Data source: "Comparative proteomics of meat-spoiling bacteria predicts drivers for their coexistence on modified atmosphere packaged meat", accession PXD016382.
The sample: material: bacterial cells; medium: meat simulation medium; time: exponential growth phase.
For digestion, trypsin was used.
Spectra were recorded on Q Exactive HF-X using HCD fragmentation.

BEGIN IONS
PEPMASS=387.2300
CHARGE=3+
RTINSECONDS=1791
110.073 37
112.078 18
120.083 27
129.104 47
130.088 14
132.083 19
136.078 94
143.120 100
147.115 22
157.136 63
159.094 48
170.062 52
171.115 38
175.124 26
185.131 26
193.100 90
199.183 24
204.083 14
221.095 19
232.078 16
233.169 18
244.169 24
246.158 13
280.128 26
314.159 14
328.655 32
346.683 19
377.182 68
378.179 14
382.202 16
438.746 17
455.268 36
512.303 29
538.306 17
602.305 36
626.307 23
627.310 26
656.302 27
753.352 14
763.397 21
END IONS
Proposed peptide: VAIIAHVDHGK, fairly confident, 85%; else anything else, doubtful, 15%
Mods: none
Monoisotopic mass: 1158.6509 Da
Share of listed intensity explained: 26%
Cleavages seen: 5 of 10
Neutral mass: 1158.668 Da
Peptide ends: one end was not made by the enzyme
Stretches of unproven order: V1-A2, H6-G10
Peak identities: 143.120 a2, 129.104 y1-H2O, 171.115 b2, 110.073 immonium H, 147.115 y1, 763.397 y7, 346.683 y6^2+, 438.746 y8^2+, 382.202 y7^2+, 130.088 y1-NH3